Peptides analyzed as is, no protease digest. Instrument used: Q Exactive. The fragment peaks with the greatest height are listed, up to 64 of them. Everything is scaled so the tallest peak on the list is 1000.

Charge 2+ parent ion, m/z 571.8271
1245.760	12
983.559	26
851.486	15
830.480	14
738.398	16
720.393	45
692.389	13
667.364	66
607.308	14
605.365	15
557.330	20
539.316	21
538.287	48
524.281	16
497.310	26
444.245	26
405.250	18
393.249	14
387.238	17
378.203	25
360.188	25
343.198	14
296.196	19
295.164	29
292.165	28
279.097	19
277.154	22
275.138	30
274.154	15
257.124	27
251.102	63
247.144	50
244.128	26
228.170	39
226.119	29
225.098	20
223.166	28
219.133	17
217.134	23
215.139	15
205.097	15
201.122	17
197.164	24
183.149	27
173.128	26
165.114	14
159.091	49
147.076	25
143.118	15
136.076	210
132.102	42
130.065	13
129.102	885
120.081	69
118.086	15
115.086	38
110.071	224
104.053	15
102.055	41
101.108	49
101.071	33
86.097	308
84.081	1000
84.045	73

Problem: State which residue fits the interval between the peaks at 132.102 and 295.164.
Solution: They sit 163.062 apart, and that matches tyrosine (Y) (residue mass 163.063).

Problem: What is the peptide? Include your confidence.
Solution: KYLTVKDYL (99%)

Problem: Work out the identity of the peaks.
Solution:
84.08,imm(K-NH3)
86.10,imm(L/I)
101.11,a1
132.10,y1
136.08,imm(Y)
274.15,b2-H2O
275.14,b2-NH3
277.15,y2-H2O
292.17,b2
295.16,y2
343.20,VKD internal
360.19,YLT-H2O internal
378.20,YLT internal
387.24,b3-H2O
405.25,b3
444.25,TVKD internal
538.29,y4
605.37,b5
720.39,y6-H2O
738.40,y6
830.48,b7-H2O
851.49,y7

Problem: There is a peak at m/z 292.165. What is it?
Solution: For m/z 292.165, the assignment is b2: the first 2 residues (KY), charge 1+.